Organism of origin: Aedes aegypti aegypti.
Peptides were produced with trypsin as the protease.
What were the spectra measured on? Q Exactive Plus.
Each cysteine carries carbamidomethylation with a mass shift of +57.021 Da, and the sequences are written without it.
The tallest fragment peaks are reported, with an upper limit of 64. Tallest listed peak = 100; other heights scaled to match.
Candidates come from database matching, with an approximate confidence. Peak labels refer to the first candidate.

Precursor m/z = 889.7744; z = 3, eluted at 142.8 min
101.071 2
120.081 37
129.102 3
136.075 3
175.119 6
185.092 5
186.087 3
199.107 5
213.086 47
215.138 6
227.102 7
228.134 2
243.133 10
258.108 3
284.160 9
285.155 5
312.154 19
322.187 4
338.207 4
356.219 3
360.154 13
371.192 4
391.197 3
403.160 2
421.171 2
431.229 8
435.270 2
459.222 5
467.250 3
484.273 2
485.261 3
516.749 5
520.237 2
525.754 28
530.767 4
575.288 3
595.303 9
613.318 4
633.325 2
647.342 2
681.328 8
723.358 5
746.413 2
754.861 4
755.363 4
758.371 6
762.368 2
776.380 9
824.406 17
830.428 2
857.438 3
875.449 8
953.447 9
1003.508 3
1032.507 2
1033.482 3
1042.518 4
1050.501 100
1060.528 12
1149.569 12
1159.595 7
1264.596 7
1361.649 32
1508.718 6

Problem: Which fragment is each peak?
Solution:
| m/z | ion |
|---|---|
| 1050.501 | y8 |
| 213.086 | internal PD |
| 120.081 | imm F |
| 1361.649 | y11 |
| 525.754 | y8++ |
| 312.154 | internal PDV |
| 824.406 | y6 |
| 360.154 | internal FPD |
| 1060.528 | b9 |
| 1149.569 | y9 |
| 243.133 | b2 |
| 953.447 | y7 |
| 776.380 | b6 |
| 595.303 | y4 |
| 681.328 | y11++ |
| 875.449 | b7 |
| 227.102 | internal PE |
| 1264.596 | y10 |
| 1159.595 | b10 |
| 758.371 | b6-H2O |
| 175.119 | y1 |
| 1508.718 | y12 |
| 215.138 | a2 |
| 185.092 | internal PD-CO |
| 459.222 | internal VFPD |
| 285.155 | internal VQG |
| 199.107 | internal PE-CO |
| 516.749 | y8-H2O++ |
| 723.358 | y5 |
| 371.192 | internal LEQ |
| 755.363 | y12++ isotope |
| 1042.518 | b9-H2O |
| 754.861 | y12++ |
| 613.318 | b5 |
| 338.207 | b3-H2O |
| 322.187 | y2 |
| 575.288 | y9++ |
| 258.108 | internal EQ |
| 136.075 | imm Y |
| 1033.482 | y8-NH3 |
| 1003.508 | b8 |
| 356.219 | b3 |
| 391.197 | internal QYV |
| 857.438 | b7-H2O |
| 467.250 | b4-H2O |
| 186.087 | internal QG |
| 485.261 | b4 |
| 228.134 | internal VQ |
| 101.071 | imm Q |
| 435.270 | y3 |
| 403.160 | internal EQY-H2O |
| 520.237 | internal EQYV |
| 484.273 | internal LLEQ |
| 421.171 | internal EQY |

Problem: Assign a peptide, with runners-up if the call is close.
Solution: ELLEQYVQGVFPDVPETQCLFR, probability 99%

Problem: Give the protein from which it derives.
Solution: Uncharacterized protein (5567939, A0A6I8TCV0), residues 181 to 202 (other genes whose proteins hold it: 2).